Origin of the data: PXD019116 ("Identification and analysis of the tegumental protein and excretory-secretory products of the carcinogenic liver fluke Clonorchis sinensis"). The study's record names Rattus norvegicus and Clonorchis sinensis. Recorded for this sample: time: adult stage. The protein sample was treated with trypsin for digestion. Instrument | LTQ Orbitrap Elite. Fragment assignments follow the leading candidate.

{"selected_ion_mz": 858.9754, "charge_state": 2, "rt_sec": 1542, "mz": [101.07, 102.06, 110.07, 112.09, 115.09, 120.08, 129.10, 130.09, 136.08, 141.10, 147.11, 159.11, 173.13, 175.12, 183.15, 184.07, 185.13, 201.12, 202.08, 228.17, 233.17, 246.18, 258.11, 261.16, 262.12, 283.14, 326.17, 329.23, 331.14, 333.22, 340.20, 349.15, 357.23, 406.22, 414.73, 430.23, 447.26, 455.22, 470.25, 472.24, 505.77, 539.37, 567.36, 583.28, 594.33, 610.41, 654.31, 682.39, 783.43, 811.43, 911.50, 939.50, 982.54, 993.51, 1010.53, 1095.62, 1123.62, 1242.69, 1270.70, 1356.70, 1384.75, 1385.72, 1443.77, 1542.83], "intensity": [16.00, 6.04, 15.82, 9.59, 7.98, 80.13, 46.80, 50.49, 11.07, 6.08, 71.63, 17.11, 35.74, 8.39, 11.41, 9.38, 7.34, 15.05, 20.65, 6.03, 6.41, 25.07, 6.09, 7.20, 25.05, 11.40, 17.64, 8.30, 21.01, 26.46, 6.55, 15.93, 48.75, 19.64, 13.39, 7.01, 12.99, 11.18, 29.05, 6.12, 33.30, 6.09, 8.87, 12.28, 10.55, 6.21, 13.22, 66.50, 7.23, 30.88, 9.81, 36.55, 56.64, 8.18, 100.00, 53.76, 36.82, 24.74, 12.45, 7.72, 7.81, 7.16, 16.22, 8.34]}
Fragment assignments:
- 147.11: y1
- 246.18: y2
- 333.22: y3
- 447.26: y4
- 594.33: y5
- 201.12: b2
- 357.23: b3
- 567.36: b5
- 682.39: b6
- 811.43: b7
- 406.22: b7²⁺
- 939.50: b8
- 470.25: b8²⁺
- 1010.53: b9
- 505.77: b9²⁺
- 1123.62: b10
- 1270.70: b11
- 129.10: y1-H2O
- 130.09: y1-NH3
- 228.17: y2-H2O
- 430.23: y4-NH3
- 340.20: b3-NH3
- 993.51: b9-NH3
- 173.13: a2
- 329.23: a3
- 539.37: a5
- 911.50: a8
- 982.54: a9
- 1095.62: a10
- 1242.69: a11
- 184.07: internal NS-H2O
- 185.13: internal AI
- 202.08: internal NS
- 233.17: internal IF-CO
- 258.11: internal EQ
- 261.16: internal IF
- 262.12: internal FN
- 326.17: internal PLD
- 331.14: internal FNS-H2O
- 349.15: internal FNS
- 455.22: internal PLDE
- 583.28: internal PLDEQ
- 654.31: internal PLDEQA
- 101.07: imm Q
- 102.06: imm E
- 112.09: imm R-NH3
- 120.08: imm F
Peptide call: SLRPLDEQAIFNSVK
Probability correct: 99%
Modified residues: none | Formula: C76H125N21O24 | Explained intensity: 88% | Bonds covered: 12 of 14 | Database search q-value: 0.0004 | Observed mass: 1715.936 Da